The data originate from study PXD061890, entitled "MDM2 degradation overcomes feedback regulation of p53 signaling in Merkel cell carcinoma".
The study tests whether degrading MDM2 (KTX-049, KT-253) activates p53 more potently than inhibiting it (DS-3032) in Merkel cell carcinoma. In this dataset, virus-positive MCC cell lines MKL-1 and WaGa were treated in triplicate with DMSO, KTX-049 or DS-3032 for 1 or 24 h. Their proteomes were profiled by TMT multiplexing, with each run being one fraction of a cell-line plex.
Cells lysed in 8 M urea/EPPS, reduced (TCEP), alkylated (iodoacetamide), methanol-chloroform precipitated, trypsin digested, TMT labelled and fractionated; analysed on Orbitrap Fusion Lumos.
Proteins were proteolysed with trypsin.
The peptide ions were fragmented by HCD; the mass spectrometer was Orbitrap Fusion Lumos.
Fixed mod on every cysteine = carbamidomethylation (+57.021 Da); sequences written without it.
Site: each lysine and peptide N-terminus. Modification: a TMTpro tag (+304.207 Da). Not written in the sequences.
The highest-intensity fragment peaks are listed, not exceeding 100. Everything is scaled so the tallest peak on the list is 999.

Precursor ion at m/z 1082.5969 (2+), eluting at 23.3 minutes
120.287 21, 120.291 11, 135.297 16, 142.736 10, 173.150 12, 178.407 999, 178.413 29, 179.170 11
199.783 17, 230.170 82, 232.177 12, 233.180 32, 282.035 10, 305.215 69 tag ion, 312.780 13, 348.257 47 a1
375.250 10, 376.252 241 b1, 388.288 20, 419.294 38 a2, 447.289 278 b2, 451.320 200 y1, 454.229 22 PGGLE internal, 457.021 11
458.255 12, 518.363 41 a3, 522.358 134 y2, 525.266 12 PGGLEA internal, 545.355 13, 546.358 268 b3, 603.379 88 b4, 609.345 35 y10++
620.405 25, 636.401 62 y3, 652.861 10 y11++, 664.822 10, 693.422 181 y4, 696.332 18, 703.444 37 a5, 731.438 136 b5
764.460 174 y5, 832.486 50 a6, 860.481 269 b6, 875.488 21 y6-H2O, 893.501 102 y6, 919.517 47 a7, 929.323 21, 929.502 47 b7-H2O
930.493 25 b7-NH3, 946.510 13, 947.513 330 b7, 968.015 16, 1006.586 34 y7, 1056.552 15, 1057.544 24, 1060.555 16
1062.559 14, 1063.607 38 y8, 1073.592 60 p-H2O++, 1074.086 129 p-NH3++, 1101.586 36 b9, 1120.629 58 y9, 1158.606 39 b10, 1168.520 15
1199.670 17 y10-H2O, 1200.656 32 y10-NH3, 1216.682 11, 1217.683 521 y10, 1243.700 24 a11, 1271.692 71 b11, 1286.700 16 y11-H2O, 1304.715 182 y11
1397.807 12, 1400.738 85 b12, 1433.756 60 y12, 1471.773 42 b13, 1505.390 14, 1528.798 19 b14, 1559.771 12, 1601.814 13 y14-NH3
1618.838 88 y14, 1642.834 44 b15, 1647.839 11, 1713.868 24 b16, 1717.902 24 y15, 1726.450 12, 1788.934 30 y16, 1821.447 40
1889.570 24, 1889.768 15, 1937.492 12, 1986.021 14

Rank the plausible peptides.
AAVGQESPGGLEAGNAK
Confidence: 99%
Other contenders: -

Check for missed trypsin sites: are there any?
No missed cleavages.

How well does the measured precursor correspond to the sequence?
Error in ppm: +0.5 (calculated m/z 1082.5963).

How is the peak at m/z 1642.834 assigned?
m/z 1642.834 is b15: the first 15 residues (AAVGQESPGGLEAGN), charge 1+.